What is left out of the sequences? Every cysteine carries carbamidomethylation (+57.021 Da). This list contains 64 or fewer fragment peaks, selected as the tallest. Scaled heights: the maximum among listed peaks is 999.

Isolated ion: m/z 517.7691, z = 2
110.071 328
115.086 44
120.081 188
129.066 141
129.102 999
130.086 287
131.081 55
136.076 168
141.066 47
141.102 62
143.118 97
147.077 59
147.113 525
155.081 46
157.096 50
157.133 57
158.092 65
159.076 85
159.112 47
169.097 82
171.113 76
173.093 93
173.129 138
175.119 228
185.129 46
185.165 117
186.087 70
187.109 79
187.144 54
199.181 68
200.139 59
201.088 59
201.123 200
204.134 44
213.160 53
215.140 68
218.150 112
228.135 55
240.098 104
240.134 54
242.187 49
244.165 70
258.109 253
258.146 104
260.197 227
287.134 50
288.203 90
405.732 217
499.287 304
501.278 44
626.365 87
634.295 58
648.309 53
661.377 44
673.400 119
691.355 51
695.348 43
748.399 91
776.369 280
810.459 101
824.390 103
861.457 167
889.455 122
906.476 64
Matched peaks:
ion	m/z
y1+ +K	147.113
y2+ +A	218.150
y6+	661.377
y7+ +S	748.399
y9+ +GT	906.476
b2+ +GA	129.066
b3+ +G	186.087
b4+ +T	287.134
y1-H2O+	129.102
y1-NH3+	130.086
y2-H2O+	200.139
y2-NH3+	201.123
y9-NH3+	889.455
a3+	158.092
Candidates: {"GAGTSAQLMAK": 0.99}
Chemical formula: C42H75N13O15S; Calculated monoisotopic mass: 1033.5226 Da; Mass error: +1.0 ppm; Explained intensity: 35%; Bonds covered: 6 of 10; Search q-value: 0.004; Order not shown by the fragments: G1-A2, A6-M9

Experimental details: Conditions of this sample: organism: human gut metagenome; material: feces (ex vivo cultured gut microbiota). Proteolysis: trypsin. Instrument: Orbitrap Exploris 480 (fragmentation by HCD).